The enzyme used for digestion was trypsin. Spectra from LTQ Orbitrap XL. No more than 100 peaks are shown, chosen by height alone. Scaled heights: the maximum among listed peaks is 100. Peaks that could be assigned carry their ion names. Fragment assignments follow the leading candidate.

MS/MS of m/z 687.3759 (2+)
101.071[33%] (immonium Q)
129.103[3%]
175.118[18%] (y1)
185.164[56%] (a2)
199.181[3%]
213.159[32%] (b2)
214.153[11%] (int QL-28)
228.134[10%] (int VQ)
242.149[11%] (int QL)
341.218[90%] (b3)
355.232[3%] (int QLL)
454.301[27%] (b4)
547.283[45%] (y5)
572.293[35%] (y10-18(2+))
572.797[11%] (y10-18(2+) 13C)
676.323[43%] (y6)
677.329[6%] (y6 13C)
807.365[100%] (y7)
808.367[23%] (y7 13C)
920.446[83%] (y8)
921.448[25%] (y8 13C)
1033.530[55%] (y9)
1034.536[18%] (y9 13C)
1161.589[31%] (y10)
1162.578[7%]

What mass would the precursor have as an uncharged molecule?
1372.737 Da, where the mass equals 2 times (m/z − 1.00728).

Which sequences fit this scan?
LVQLLMEGSLDR
Confidence: 0.99

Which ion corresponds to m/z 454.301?
At m/z 454.301 the ion is b4, which denotes the first 4 residues (LVQL), charge 1+.

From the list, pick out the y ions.
y1, y5, y6, y7, y8, y9 and y10.

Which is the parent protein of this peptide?
Flagellar secretion chaperone FliS (fliS, Q88ES8), residues 27 to 38.

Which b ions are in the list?
b2, b3 and b4.